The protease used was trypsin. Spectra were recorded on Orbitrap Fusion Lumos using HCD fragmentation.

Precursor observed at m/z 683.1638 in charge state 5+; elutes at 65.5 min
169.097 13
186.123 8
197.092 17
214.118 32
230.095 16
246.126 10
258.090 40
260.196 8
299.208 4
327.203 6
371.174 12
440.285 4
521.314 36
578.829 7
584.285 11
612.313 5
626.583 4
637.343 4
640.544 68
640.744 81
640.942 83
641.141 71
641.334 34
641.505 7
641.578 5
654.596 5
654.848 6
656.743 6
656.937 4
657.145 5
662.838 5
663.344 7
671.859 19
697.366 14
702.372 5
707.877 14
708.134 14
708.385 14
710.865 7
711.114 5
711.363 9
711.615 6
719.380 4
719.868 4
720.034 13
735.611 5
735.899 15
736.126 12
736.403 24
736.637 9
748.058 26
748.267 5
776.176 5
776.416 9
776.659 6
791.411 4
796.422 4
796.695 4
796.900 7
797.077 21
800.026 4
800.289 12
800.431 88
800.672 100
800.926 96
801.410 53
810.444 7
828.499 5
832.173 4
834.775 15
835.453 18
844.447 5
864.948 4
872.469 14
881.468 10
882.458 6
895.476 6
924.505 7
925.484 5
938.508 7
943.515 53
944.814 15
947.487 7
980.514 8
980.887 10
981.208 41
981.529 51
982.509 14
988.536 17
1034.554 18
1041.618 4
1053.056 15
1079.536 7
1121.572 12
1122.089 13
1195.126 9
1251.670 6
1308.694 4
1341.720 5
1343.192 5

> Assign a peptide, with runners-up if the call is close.
1. VNPC(cam)IGGVILFHETLYQKADDGRPFPQVIK, probability 0.99

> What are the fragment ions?
* 186.123 = a2
* 197.092 = b2-NH3
* 214.118 = b2
* 260.196 = y2
* 327.203 = int IGGV
* 371.174 = int PC(cam)I
* 521.314 = y9²⁺
* 578.829 = y10²⁺
* 584.285 = b5
* 640.544 = y28⁵⁺
* 640.744 = y28⁵⁺ M+1
* 640.942 = y28⁵⁺ M+2
* 641.141 = y28⁵⁺ M+3
* 663.344 = y12-NH3²⁺
* 671.859 = y12²⁺
* 702.372 = y18³⁺
* 735.899 = y13²⁺
* 736.403 = y13²⁺ M+1
* 748.058 = y19³⁺
* 791.411 = y14-NH3²⁺
* 797.077 = y20³⁺
* 828.499 = y7
* 834.775 = y21³⁺
* 872.469 = y22³⁺
* 881.468 = y15²⁺
* 924.505 = y24³⁺
* 943.515 = y25³⁺
* 981.208 = y26³⁺
* 988.536 = y17²⁺
* 1034.554 = y27³⁺
* 1041.618 = y9
* 1053.056 = y18²⁺
* 1121.572 = y19²⁺
* 1195.126 = y20²⁺
* 1251.670 = y21²⁺